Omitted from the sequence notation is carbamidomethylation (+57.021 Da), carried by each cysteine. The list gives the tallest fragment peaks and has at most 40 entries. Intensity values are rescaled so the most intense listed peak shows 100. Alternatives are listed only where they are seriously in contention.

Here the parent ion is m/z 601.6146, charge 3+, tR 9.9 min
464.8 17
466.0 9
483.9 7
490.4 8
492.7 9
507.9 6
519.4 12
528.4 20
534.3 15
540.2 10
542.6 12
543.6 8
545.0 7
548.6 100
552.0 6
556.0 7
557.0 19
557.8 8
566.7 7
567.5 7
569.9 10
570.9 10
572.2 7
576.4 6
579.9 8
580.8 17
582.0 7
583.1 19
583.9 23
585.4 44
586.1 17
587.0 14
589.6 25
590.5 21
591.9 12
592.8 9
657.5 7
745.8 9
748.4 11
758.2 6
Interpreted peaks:
ion	m/z
y6	490.4
y10	748.4
b14(2+)	492.7
b15(2+)	528.4
b16(2+)	557.0
b17(2+)	585.4
b19(2+)	657.5
Rank 1: R[+14.0157]GGGAAGAGGGGSGAGGGSGGSGGR
ID confidence: 90%
PTMs: methylation on R1; Formula: C66H111N31O29; Intensity explained: 20%; Backbone bonds with an ion: 5 of 24; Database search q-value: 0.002; Neutral mass: 1801.822 Da

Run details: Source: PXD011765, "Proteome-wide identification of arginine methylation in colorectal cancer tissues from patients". Taxonomy: Homo sapiens. Experimental condition: material: colon tumour tissue, pooled from 10 patients; clinical group: colorectal cancer stage II and III. Proteolysis was carried out with trypsin. Note that the data were acquired on LTQ Orbitrap Velos with CID fragmentation. MS2 resolution: low (0.5 m/z tolerance).